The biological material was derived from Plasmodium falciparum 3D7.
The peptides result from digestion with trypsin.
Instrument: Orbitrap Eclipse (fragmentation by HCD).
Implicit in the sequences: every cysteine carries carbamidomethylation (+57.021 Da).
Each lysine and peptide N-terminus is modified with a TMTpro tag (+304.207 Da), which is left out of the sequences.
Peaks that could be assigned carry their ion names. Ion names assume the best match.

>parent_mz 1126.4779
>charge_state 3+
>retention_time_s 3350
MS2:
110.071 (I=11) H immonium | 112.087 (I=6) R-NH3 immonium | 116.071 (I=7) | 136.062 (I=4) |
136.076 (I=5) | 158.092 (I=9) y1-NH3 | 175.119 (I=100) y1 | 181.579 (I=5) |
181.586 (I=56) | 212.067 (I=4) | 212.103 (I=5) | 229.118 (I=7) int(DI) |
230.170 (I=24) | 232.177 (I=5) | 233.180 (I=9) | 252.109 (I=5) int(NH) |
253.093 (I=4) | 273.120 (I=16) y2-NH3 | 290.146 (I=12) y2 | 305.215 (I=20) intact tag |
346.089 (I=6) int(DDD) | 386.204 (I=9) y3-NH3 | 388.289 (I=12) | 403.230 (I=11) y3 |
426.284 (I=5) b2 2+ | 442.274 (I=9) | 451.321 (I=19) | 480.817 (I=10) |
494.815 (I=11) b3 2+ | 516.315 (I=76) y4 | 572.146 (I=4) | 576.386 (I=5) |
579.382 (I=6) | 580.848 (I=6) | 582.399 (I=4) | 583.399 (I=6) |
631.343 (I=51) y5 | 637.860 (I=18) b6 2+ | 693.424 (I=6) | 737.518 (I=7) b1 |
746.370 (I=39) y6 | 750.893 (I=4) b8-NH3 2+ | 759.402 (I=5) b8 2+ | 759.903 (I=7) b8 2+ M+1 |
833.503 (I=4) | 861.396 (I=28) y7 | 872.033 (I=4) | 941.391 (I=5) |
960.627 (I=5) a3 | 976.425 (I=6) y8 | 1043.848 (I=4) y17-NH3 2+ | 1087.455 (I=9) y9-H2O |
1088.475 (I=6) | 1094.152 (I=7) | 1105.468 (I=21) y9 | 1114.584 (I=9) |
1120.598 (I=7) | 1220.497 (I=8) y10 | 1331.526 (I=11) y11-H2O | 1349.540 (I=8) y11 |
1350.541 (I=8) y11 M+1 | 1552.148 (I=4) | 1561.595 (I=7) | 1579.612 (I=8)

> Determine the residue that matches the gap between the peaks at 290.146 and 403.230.
A difference of 113.084 is observed; it matches leucine or isoleucine (L/I), residue mass 113.084.

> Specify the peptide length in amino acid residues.
Length: 23 residues.

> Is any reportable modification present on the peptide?
Yes (phosphorylation on S9).

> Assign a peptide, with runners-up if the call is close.
KNHGNDQDS[+79.9663]DNDEDEDDDDIIDR, probability 0.99